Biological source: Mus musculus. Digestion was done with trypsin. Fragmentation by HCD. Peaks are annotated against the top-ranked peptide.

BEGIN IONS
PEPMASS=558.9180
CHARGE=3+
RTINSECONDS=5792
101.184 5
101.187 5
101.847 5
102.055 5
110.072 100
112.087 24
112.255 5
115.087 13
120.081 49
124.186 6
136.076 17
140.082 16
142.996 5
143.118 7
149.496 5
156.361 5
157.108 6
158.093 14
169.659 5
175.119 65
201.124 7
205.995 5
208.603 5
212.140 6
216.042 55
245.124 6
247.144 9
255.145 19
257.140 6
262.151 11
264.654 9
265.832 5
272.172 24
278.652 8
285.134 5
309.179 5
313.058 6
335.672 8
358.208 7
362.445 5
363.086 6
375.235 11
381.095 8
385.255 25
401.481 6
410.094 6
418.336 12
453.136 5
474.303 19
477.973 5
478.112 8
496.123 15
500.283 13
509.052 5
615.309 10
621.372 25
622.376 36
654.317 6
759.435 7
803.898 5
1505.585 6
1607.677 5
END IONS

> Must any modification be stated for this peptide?
Yes, it is modified: phosphorylation on Y6.

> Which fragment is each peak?
175.119 [y1] | 272.172 [y2] | 385.255 [y3] | 500.283 [y4] | 615.309 [y5] | 157.108 [b2²⁺] | 278.652 [b4²⁺] | 335.672 [b5²⁺] | 158.093 [y1-NH3] | 255.145 [y2-NH3] | 102.055 [imm. E] | 112.087 [imm. R-NH3] | 120.081 [imm. F] | 136.076 [imm. Y] | 216.042 [imm. Y(ph)]

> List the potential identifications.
{"RRNENY[Phospho]FDDIPR": 0.99}

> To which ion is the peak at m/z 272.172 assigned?
It is y2 at m/z 272.172: the last 2 residues (PR), charge 1+.

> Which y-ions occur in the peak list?
y1, y2, y3, y4 and y5.

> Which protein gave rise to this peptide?
Ankyrin repeat and sterile alpha motif domain-containing protein 1B (Anks1b, Q8BIZ1), residues 1001 to 1012.

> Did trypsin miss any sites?
Total missed: 2 (after R1 and R2).